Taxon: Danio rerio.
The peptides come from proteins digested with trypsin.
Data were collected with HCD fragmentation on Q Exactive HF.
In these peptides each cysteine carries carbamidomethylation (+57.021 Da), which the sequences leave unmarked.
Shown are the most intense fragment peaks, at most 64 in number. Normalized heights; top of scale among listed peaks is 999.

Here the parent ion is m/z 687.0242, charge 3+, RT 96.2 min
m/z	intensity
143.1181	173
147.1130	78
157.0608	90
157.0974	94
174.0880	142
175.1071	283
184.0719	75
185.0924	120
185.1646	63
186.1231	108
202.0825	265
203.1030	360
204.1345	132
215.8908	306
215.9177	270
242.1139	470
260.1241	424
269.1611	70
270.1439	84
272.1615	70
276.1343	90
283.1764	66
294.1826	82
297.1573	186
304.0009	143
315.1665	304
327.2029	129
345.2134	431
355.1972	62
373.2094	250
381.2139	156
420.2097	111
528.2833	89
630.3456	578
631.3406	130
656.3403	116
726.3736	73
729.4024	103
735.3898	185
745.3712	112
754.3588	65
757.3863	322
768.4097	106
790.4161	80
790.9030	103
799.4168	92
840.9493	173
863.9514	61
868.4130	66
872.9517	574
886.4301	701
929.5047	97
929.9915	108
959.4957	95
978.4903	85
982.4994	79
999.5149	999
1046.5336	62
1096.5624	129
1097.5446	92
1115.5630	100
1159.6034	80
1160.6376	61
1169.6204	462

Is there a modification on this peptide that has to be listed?
Yes, as follows: oxidation on M7.

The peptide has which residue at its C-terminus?
Lysine [K].

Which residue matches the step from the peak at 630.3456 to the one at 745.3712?
The peaks are 115.0256 apart, matching aspartate (D) with residue mass 115.0269.

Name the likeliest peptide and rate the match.
NSIFQLM[Oxidation]IHTLDPLSEGK, probability 99%

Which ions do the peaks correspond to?
147.1130 is y(1)+; 174.0880 is a(2)+; 184.0719 is b(2)-H2O+; 186.1231 is y(2)-H2O+; 202.0825 is b(2)+; 204.1345 is y(2)+; 297.1573 is b(3)-H2O+; 315.1665 is b(3)+; 420.2097 is y(4)+; 630.3456 is y(6)+; 735.3898 is y(13)++; 745.3712 is y(7)+; 790.4161 is y(14)-H2O++; 790.9030 is y(14)-NH3++; 799.4168 is y(14)++; 840.9493 is y(15)-CH4SO++; 863.9514 is b(15)++; 872.9517 is y(15)++; 1096.5624 is y(10)+
Likely also present: TTGIIETQFSFK, 2+, precursor 686.36. Ions: 203.1030 is b(2)+; 260.1241 is b(3)+; 294.1826 is y(2)+; 373.2094 is b(4)+; 381.2139 is y(3)+; 528.2833 is y(4)+; 656.3403 is y(5)+; 757.3863 is y(6)+; 886.4301 is y(7)+; 999.5149 is y(8)+; 1169.6204 is y(10)+